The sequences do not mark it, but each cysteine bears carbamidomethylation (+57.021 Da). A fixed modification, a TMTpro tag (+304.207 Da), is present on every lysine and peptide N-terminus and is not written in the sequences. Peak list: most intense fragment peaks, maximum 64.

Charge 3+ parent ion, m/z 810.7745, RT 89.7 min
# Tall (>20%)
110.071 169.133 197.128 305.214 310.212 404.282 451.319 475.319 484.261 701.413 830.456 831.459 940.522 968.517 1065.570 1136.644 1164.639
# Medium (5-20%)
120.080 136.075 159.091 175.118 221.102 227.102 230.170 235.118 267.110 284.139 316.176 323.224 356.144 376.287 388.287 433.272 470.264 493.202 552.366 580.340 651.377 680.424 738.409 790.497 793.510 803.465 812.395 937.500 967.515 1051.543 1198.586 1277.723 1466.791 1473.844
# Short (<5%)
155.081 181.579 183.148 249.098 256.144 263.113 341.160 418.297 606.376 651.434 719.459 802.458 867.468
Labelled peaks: 451.319 (y1 +K); 552.366 (y2 +T); 680.424 (y3 +Q); 793.510 (y4 +I); 433.272 (b1 +Q); 580.340 (b2 +F); 651.377 (b3 +A); 738.409 (b4 +S); 937.500 (b6 +QA); 1051.543 (b7 +N); 1198.586 (b8 +M(ox)); 120.080 (imm. F); 159.091 (imm. W); 305.214 (tag ion)
Matches:
* QFASQANM(ox)VGPWIQTK (confidence 90%)
Formula: C97[13C]14H174N24[15N]4O30S
Mass error: -0.2 ppm
Intensity explained: 16%
Bond coverage: 11 of 15
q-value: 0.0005
Protein match: Alpha-actinin-4 (Actn4, P57780)
Location: 654-669
Order not fixed by the main ion series: Q5-A6, V9-W12

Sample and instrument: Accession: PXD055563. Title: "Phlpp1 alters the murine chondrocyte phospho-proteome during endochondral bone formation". Sample: Mus musculus. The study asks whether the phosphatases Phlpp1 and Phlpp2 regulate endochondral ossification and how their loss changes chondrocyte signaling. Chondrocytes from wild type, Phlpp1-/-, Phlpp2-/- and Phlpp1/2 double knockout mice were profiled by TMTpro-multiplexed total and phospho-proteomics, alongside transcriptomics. Sample details: material: chondrocytes; extract: total protein (unenriched); fraction: 02. Digestion of the proteins employed trypsin. The peptides were measured on Orbitrap Fusion Lumos.